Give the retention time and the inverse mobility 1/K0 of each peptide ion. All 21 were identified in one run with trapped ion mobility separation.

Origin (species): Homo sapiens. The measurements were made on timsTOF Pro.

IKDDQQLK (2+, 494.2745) RT 7.1 min; 1/K0 = 0.826
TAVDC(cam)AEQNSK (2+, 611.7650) RT 15.5 min; 1/K0 = 0.886
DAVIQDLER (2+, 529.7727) RT 46.9 min; 1/K0 = 0.836
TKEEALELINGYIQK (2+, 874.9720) RT 64.7 min; 1/K0 = 1.109
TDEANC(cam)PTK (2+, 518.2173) RT 0.3 min; 1/K0 = 0.801
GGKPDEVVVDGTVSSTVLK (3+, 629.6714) RT 50.8 min; 1/K0 = 0.945
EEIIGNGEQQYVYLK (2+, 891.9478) RT 59.3 min; 1/K0 = 1.107
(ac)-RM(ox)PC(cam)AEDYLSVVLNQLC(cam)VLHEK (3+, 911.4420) RT 93.3 min; 1/K0 = 1.092
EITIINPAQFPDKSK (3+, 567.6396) RT 50.7 min; 1/K0 = 0.854
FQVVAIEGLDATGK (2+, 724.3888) RT 69.1 min; 1/K0 = 1.000
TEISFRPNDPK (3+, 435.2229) RT 32.2 min; 1/K0 = 0.779
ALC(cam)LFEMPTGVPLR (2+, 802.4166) RT 89.4 min; 1/K0 = 1.052
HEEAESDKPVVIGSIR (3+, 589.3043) RT 34.0 min; 1/K0 = 0.860
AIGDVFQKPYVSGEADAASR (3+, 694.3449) RT 53.5 min; 1/K0 = 0.889
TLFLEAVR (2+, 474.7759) RT 57.7 min; 1/K0 = 0.857
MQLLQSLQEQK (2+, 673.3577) RT 54.7 min; 1/K0 = 0.969
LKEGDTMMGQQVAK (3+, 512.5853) RT 29.5 min; 1/K0 = 0.773
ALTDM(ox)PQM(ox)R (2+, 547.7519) RT 20.7 min; 1/K0 = 0.850
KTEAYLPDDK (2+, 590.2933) RT 24.1 min; 1/K0 = 0.909
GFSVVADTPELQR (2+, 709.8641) RT 56.7 min; 1/K0 = 0.987
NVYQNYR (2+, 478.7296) RT 21.1 min; 1/K0 = 0.824